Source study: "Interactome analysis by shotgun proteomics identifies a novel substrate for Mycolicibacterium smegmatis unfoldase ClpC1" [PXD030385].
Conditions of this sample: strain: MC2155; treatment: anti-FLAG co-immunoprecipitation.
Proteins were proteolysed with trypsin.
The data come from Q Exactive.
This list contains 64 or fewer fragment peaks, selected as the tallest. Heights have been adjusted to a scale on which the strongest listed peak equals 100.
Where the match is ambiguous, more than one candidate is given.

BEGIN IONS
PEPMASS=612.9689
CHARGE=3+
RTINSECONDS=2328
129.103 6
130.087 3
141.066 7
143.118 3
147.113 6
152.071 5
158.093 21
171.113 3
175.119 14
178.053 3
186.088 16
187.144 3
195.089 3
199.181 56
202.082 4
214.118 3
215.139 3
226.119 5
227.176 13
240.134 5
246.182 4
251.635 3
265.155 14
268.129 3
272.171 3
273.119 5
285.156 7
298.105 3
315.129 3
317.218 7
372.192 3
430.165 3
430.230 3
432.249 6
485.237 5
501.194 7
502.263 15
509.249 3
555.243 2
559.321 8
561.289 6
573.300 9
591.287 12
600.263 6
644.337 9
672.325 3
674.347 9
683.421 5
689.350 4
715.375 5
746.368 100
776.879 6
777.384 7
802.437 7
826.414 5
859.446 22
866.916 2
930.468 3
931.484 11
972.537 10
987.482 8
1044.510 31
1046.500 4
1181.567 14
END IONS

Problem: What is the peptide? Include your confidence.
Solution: NAVNSAVHGGAGSAAAPTER
Match confidence: confident

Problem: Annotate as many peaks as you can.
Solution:
mz,ion
158.093,a2
175.119,y1
186.088,b2
214.118,internal AAA
240.134,internal AAP
251.635,y4^2
268.129,b3-NH3
273.119,internal NSA
285.156,b3
485.237,y4-NH3
502.263,y4
509.249,b12-H2O^2
573.300,y5
591.287,y13^2
644.337,y6
715.375,y7
776.879,y17^2
777.384,y17^2 13C
826.414,y18^2
930.468,y10
987.482,y11
1044.510,y12
1181.567,y13